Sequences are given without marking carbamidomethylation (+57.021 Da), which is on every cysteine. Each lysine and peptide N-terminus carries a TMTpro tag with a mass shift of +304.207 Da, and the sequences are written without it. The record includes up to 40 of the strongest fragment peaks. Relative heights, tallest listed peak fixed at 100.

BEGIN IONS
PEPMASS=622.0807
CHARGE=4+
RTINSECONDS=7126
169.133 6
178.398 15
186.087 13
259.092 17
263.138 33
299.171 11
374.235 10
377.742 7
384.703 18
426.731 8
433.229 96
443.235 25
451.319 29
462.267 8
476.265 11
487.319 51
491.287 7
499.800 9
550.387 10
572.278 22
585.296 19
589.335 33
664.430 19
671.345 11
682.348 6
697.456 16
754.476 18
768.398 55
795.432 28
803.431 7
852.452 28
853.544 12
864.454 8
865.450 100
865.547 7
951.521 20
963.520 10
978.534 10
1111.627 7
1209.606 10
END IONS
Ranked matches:
- S[Phospho]LPLGVEELGQLPPVEGPGGR, almost certain
Modifications: phosphorylation on S1 | Calculated monoisotopic mass: 2484.2950 Da | Share of listed intensity explained: 72% | Cleavages seen: 12 of 20 | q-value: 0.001 | Protein: Regulator of G-protein signaling 14 (RGS14, O43566) | Neutral mass: 2484.294 Da | Residues whose order the peaks leave open: S1-L2, L9-Q11, G17-R21
Fragment assignments: int. GQ = 186.087 | int. EE = 259.092 | int. LGQ = 299.171 | y(8)++ = 384.703 | y(9)++ = 433.229 | y(5) = 443.235 | b(2)-H3PO4 = 487.319 | y(6) = 572.278 | b(2) = 585.296 | y(7) = 671.345 | b(3) = 682.348 | b(4)-H3PO4 = 697.456 | b(5)-H3PO4 = 754.476 | y(8) = 768.398 | b(4) = 795.432 | b(5) = 852.452 | b(6)-H3PO4 = 853.544 | y(9) = 865.450 | b(6) = 951.521 | y(10) = 978.534 | b(8)-H3PO4 = 1111.627 | b(8) = 1209.606

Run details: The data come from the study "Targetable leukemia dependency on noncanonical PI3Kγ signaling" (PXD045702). Taxon: Homo sapiens. Sample details: extract: phosphopeptide enrichment (Fe-NTA). Digested with trypsin. MS2 spectra: HCD, acquired on Orbitrap Fusion Lumos.